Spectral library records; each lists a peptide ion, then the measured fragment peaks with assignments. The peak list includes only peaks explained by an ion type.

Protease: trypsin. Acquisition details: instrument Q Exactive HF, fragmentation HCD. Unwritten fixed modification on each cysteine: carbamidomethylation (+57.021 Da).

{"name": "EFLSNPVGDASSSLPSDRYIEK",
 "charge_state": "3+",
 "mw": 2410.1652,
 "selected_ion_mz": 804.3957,
 "x": [910.955,136.075,1007.513,129.102,249.124,120.081,277.119,147.113,812.893,169.133,1011.485,1624.787,201.123,130.086,369.177,862.427,197.128,1381.696,1294.658,372.192,1059.519,967.974,1452.723,258.145,784.385,726.876,1207.634],
 "rel_int": [100,100,75,67,56,51,50,39,35,27,23,23,19,18,18,18,17,17,16,16,16,13,13,13,12,12,12],
 "assignment": ["y17++","imm. Y","y8","y1-H2O","a2","imm. F","b2","y1","y15++","int PV-CO","y19++","y15","int LS","y1-NH3","int PVGD","y16++","int PV","y12","y11","b3-H2O","b20-H2O++","y18++","y13","y2-H2O","y14++","y13++","y10"]}
Estimated probability: 99%

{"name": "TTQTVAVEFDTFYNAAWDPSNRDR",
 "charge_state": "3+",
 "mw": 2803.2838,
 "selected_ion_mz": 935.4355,
 "x": [744.374,1137.514,1052.464,1102.001,856.895,1237.576,1187.050,414.199,987.939,726.363,727.353,185.092,212.103,313.150,372.691,230.113,570.261,136.076,513.267,432.209,120.081,203.102,331.161,1301.592,914.406,201.123,159.092,1293.093,213.086,1129.005,584.305,1043.460,1284.575,842.379,1099.492,202.118,143.118,175.105,171.113,1128.508,173.128,806.370],
 "rel_int": [100,88,38,36,33,29,26,25,22,21,21,20,20,18,17,17,16,15,13,13,10,10,9,9,9,7,7,7,7,7,6,6,6,6,5,5,5,5,5,4,4,4],
 "assignment": ["y6","y19++","y17++","y18++","y14++","y21++","y20++","b4-H2O","y16++","y6-H2O","y6-NH3","b2-H2O","int TQ-H2O","b3-H2O","y6++","int TQ","int PSNRD","imm. Y","b5-H2O","b4","imm. F","b2","b3","y11","y15++","int TV","imm. W","y22-NH3++","int DP","y19-NH3++","b6-H2O","y17-H2O++","y11-NH3","y7-NH3","y9-NH3","int TQ-CO","int VA-CO","a2","int VA","y19-H2O++","int TV-CO","y13++"]}
Estimated probability: 99%